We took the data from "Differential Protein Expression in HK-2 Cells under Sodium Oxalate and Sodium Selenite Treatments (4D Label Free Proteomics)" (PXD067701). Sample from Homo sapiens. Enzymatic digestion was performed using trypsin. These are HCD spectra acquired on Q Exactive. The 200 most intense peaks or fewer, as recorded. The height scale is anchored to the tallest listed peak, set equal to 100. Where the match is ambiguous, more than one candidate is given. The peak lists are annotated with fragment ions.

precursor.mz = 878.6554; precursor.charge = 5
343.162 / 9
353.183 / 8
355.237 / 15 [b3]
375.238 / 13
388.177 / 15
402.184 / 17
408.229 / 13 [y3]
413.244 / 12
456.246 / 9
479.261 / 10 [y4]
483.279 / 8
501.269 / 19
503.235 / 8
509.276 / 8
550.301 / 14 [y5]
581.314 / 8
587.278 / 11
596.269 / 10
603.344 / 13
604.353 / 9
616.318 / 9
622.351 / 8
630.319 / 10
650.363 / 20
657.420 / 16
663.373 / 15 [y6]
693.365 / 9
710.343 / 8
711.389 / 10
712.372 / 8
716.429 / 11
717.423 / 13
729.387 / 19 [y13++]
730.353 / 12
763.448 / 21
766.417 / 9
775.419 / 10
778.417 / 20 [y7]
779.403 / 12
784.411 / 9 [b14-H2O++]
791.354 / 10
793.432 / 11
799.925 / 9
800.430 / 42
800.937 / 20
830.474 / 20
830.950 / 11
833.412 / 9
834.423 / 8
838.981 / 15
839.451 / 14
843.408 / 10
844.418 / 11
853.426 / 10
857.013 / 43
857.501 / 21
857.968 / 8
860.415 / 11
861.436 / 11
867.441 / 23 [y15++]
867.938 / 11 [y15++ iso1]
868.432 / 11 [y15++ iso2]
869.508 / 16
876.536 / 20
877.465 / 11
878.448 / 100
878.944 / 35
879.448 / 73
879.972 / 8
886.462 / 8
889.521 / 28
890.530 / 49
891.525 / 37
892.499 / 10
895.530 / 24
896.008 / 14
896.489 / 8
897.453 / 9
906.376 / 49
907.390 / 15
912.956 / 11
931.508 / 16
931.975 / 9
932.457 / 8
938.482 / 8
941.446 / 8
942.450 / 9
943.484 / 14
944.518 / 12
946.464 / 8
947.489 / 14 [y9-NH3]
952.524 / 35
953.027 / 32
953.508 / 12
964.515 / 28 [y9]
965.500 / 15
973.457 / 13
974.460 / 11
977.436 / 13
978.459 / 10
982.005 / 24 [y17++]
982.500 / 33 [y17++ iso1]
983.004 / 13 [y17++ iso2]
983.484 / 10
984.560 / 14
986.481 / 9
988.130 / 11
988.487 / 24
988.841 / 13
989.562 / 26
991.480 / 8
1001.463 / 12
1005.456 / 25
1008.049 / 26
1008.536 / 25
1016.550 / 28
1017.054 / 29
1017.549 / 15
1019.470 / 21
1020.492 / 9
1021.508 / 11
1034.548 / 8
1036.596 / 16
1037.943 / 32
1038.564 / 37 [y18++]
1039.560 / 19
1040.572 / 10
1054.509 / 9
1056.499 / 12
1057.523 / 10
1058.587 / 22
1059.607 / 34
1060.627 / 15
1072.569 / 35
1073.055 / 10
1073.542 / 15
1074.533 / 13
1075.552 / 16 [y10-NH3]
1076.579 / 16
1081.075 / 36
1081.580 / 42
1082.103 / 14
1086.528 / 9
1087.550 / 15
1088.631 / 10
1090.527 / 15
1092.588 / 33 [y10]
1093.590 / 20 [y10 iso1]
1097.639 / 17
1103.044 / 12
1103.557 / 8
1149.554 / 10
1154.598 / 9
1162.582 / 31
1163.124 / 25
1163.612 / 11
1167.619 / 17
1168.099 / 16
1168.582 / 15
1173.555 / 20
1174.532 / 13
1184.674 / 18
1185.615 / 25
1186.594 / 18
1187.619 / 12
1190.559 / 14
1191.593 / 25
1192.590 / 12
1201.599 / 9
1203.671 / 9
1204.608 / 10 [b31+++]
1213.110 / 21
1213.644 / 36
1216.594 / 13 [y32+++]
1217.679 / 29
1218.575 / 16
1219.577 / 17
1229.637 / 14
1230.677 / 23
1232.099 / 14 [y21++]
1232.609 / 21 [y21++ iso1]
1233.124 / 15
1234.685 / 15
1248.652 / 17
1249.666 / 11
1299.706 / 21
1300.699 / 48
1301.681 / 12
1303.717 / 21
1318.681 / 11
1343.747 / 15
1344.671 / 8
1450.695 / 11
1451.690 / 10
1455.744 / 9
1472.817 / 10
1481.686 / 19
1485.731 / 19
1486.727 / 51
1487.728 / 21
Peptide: LQIQC[Carbamidomethyl]VVEDDKVGTDLLEEEITKFEEHVQSVDIAAFNK
Est. probability: 0.90
Mods: carbamidomethylation on C5
Chemical formula: C192H306N48O67S
Matched intensity: 13%
Cleavages seen: 14 of 37
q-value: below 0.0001
Protein: Elongation factor 1-delta (EEF1D, P29692)
Taxon: Homo sapiens
Stretches of unproven order: L1-I3, Q4-V6, V7-L17, T22-K23, F24-E25, E26-V28, S30-V31, F36-K38